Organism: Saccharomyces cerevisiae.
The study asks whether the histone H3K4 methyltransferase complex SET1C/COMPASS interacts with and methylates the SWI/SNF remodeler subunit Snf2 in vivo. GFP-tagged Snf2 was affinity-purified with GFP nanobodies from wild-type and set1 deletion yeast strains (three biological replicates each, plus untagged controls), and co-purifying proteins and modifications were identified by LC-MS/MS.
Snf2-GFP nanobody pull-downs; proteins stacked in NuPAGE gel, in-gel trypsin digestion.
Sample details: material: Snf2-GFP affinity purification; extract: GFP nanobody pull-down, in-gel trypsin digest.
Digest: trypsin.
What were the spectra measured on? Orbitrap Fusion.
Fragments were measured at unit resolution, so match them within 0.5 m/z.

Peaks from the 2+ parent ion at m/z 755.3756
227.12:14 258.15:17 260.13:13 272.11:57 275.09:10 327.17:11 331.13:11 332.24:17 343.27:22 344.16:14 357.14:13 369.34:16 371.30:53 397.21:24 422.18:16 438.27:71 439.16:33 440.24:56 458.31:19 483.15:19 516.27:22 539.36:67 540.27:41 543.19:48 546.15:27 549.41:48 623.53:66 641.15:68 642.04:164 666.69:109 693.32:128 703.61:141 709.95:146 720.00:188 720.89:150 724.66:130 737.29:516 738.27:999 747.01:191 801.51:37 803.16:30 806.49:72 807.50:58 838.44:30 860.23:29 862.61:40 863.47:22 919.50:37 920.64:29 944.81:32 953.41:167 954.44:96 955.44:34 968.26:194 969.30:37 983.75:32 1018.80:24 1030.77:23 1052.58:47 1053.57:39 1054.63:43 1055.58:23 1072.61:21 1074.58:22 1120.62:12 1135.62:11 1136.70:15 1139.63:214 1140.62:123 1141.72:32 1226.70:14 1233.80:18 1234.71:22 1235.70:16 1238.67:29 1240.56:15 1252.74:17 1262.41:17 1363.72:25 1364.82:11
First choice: TGLVSVDD[Carbamidomethyl]DIYQK, probability 0.55; else TGLVSVDDD[Carbamidomethyl]IYQK, probability 0.10; else TGLVSVD[Carbamidomethyl]DDIYQK, probability 0.05; else something else, probability 0.30
Too few site-determining ions to place the modification firmly.
Precursor neutral mass: 1508.737 Da
Ions assigned (first sequence): 438.27 y3, 838.44 y6, 953.41 y7, 1052.58 y8, 1139.63 y9, 1238.67 y10, 272.11 b3, 371.30 b4, 1072.61 b10, 1363.72 b12, 440.24 b5-H2O, 539.36 b6-H2O, 1054.63 b10-H2O, 343.27 a4, 954.44 y7 iso1, 1053.57 y8 iso1, 1055.58 b10-H2O iso1, 1140.62 y9 iso1, 1364.82 b12 iso1